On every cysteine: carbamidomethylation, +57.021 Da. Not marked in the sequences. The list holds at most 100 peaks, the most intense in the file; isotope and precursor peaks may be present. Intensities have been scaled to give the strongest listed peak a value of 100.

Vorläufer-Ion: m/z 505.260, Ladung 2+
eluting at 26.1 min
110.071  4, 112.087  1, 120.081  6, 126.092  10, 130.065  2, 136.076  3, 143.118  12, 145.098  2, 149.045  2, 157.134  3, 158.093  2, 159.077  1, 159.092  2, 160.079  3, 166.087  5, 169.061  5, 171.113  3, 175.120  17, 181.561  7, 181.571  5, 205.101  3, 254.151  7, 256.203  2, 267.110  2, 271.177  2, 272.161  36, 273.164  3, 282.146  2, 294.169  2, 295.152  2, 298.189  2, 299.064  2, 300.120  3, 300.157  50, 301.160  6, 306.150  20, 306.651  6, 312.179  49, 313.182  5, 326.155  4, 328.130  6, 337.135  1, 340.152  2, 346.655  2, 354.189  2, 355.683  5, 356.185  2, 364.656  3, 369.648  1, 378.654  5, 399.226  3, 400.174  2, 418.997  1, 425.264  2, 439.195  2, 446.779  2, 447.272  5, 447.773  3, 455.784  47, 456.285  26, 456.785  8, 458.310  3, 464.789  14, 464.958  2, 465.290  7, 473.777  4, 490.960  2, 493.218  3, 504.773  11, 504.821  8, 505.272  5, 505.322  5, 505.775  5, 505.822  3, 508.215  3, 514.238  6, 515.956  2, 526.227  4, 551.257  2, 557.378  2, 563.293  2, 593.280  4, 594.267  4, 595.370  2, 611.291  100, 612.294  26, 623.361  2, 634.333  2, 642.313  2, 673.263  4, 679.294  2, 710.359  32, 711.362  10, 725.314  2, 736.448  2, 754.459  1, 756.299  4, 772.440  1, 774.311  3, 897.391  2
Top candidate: [+42.0106]-SGIVPSDHR - very likely, 90%
Mods: acetylation on the N-terminus | Elemental formula: C42H68N14O15 | Share of listed intensity explained: 58% | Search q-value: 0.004 | Protein's organism: Saccharomyces cerevisiae | Stretches of unproven order: S1-I3, S6-D7
Fragment annotation: [(175.120, "y1"), (312.179, "y2"), (514.238, "y4"), (611.291, "y5"), (306.150, "y5(2+)"), (710.359, "y6"), (355.683, "y6(2+)"), (300.157, "b3"), (399.226, "b4"), (158.093, "y1-NH3"), (294.169, "y2-H2O"), (295.152, "y2-NH3"), (593.280, "y5-H2O"), (594.267, "y5-NH3"), (169.061, "b2-H2O"), (282.146, "b3-H2O"), (159.077, "a2"), (272.161, "a3"), (143.118, "int GI-CO"), (171.113, "int GI"), (300.120, "int PSD"), (110.071, "immonium H"), (112.087, "immonium R-NH3"), (273.164, "a3+i"), (301.160, "b3+i"), (306.651, "y5(2+)+i"), (313.182, "y2+i"), (356.185, "y6(2+)+i"), (612.294, "y5+i"), (711.362, "y6+i")]

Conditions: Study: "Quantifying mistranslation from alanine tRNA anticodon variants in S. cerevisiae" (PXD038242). Organism(s): Saccharomyces cerevisiae. Sample conditions: material: cells; medium: medium lacking leucine and uracil. Digestion: trypsin. Recorded with HCD fragmentation (instrument: Orbitrap Eclipse).